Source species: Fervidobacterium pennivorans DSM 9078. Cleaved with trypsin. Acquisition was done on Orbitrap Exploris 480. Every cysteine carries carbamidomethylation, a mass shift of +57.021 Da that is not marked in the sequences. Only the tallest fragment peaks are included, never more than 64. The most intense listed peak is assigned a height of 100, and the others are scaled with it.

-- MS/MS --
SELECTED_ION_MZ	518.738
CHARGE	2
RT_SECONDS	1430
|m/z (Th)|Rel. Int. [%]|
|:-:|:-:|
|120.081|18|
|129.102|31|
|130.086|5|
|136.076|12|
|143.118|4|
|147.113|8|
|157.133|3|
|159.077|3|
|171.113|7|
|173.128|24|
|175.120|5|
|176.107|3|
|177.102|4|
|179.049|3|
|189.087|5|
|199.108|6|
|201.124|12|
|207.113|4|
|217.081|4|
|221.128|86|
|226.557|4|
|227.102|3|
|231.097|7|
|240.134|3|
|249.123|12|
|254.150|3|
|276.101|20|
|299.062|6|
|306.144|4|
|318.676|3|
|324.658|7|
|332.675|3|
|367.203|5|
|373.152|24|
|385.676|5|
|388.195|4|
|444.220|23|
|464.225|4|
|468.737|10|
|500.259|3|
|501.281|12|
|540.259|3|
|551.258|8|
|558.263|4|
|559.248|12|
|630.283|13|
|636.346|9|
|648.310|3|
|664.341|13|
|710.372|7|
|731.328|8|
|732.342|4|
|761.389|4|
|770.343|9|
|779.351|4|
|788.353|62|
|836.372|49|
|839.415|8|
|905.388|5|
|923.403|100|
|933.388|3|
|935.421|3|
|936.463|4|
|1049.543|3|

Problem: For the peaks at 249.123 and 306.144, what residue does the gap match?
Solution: The step is 57.021; glycine (G) has residue mass 57.021 and matches it.

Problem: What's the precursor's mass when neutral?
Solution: Applying (m/z − 1.00728) × 2 yields 1035.461 Da.

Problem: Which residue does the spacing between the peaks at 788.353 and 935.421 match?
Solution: Taking the difference yields 147.068, in agreement with phenylalanine (F), residue mass 147.068.

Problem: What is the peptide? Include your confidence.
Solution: TFGTADGRPD
P(correct): 0.99
Close rivals: none

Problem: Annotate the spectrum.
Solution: 231.097 y_2 +PD, 444.220 y_4 +GR, 559.248 y_5 +D, 630.283 y_6 +A, 731.328 y_7 +T, 788.353 y_8 +G, 935.421 y_9 +F, 249.123 b_2 +TF, 306.144 b_3 +G, 770.343 y_8-H2O, 385.676 y_8-H2O²⁺, 221.128 a_2, 120.081 imm F

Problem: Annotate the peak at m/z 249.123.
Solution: m/z 249.123 = b_2; the first 2 residues (TF), charge 1+.